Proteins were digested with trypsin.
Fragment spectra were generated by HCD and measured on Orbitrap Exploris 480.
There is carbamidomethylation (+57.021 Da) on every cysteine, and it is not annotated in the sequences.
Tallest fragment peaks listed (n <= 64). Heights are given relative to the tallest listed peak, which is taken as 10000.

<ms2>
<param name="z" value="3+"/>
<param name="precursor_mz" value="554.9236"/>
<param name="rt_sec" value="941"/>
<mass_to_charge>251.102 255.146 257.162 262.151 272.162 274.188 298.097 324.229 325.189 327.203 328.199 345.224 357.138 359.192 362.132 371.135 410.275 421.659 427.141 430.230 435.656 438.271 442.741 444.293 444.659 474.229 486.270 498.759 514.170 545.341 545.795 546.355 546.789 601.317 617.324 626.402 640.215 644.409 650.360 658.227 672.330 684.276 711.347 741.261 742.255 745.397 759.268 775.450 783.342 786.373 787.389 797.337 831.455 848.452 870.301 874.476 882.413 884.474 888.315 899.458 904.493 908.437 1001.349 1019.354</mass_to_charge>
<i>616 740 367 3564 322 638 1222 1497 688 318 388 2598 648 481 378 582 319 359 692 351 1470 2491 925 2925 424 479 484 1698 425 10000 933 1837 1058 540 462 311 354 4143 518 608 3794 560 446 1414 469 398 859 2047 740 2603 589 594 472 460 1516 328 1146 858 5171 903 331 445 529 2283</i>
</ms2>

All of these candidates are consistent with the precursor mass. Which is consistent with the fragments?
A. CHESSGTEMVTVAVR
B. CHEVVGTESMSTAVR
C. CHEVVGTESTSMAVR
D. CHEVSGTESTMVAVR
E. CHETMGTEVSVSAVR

(A)
Per candidate, the matched b and y ions number 15 for A, 5 for B, 5 for C, 5 for D and 4 for E.

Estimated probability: 99%
Matched peaks: 257.16 -> y2-NH3, 272.16 -> int(TVA), 274.19 -> y2, 298.10 -> b2, 328.20 -> y3-NH3, 345.22 -> y3, 371.14 -> b7-H2O^2, 427.14 -> b3, 435.66 -> b8-H2O^2, 444.29 -> y4, 444.66 -> b8^2, 514.17 -> b4, 545.34 -> y5, 626.40 -> y6-H2O, 640.22 -> b6-H2O, 644.41 -> y6, 658.23 -> b6, 741.26 -> b7-H2O, 759.27 -> b7, 775.45 -> y7, 870.30 -> b8-H2O, 888.32 -> b8, 904.49 -> y8, 1001.35 -> b9-H2O, 1019.35 -> b9
Looks chimeric with: NIVVGCYER (2+, m/z 555.27): 327.20 -> b3, 684.28 -> y5, 783.34 -> y6, 882.41 -> y7